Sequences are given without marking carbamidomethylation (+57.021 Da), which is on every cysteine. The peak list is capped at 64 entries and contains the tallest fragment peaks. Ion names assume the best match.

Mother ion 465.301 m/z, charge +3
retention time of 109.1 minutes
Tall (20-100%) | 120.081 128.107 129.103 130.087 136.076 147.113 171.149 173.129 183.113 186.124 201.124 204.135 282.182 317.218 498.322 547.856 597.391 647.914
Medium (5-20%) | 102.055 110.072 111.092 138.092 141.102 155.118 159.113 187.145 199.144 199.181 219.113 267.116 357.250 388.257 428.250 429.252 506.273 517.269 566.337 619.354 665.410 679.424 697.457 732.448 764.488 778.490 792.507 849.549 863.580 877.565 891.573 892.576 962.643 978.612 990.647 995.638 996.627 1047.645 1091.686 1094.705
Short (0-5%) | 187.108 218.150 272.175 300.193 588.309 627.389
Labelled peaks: 147.113 y1 +K, 204.135 y2 +G, 317.218 y3 +I, 159.113 y3++, 697.457 y7, 995.638 y10 +AAR, 498.322 y10++, 1094.705 y11 +V, 547.856 y11++, 597.391 y12++ +V, 647.914 y13++ +T, 201.124 b2 +VT, 300.193 b3 +V, 129.103 y1-H2O, 130.087 y1-NH3, 186.124 y2-H2O, 187.108 y2-NH3, 978.612 y10-NH3, 183.113 b2-H2O, 282.182 b3-H2O, 679.424 b7-H2O, 173.129 a2, 171.149 internal-VV-CO, 199.144 internal-VV
Candidates, best first:
1. VTVVAARPGLIIGK (confidence 99%)
PTMs: none
Monoisotopic mass: 1392.8817 Da
Share of listed intensity explained: 64%
Bonds covered: 8 of 13
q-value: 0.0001
Taxon: Helicobacter pylori

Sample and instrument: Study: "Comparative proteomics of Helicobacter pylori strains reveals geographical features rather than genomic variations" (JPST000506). The sample: organism: Helicobacter pylori. Protease used: trypsin.